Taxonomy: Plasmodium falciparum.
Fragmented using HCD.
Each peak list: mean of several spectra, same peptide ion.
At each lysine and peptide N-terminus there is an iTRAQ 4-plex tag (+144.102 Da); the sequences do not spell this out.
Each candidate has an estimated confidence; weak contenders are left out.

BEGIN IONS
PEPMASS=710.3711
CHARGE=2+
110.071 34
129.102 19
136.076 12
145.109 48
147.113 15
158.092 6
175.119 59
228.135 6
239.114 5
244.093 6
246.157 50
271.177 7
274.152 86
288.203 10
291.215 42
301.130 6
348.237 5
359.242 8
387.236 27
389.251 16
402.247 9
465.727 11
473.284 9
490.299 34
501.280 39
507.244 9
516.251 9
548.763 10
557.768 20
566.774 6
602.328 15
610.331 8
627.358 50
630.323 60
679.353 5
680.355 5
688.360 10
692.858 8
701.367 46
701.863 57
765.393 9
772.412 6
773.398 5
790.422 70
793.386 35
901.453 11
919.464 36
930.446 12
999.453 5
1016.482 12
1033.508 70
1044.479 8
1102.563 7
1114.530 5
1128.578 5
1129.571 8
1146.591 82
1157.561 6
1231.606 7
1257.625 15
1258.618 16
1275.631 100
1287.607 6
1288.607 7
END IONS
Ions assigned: 175.119 is y1 +R | 288.203 is y2 +I | 389.251 is y3 +T | 490.299 is y4 +T | 627.358 is y5 +H | 790.422 is y6 +Y | 919.464 is y7 +E | 1033.508 is y8 +N | 1146.591 is y9 +L | 274.152 is b1 +E | 387.236 is b2 +L | 501.280 is b3 +N | 630.323 is b4 +E | 793.386 is b5 +Y | 930.446 is b6 +H | 465.727 is b6^2 | 516.251 is b7^2 +T | 566.774 is b8^2 +T | 158.092 is y1-NH3 | 271.177 is y2-NH3 | 610.331 is y5-NH3 | 772.412 is y6-H2O | 773.398 is y6-NH3 | 901.453 is y7-H2O | 1016.482 is y8-NH3 | 1128.578 is y9-H2O | 1129.571 is y9-NH3 | 507.244 is b7-H2O^2 | 1114.530 is b8-H2O | 557.768 is b8-H2O^2 | 246.157 is a1 | 359.242 is a2 | 473.284 is a3 | 602.328 is a4 | 765.393 is a5 | 701.367 is p-H2O^2 | 701.863 is p-NH3^2 | 228.135 is LN internal | 239.114 is HT internal | 244.093 is NE internal | 301.130 is YH internal | 110.071 is imm H | 136.076 is imm Y | 145.109 is intact tag
Peptide: ELNEYHTTIR
P(correct): 0.99
Monoisotopic mass: 1418.7276 Da
Intensity explained: 79%
Bond coverage: 9 of 9
Order not fixed by the main ion series: none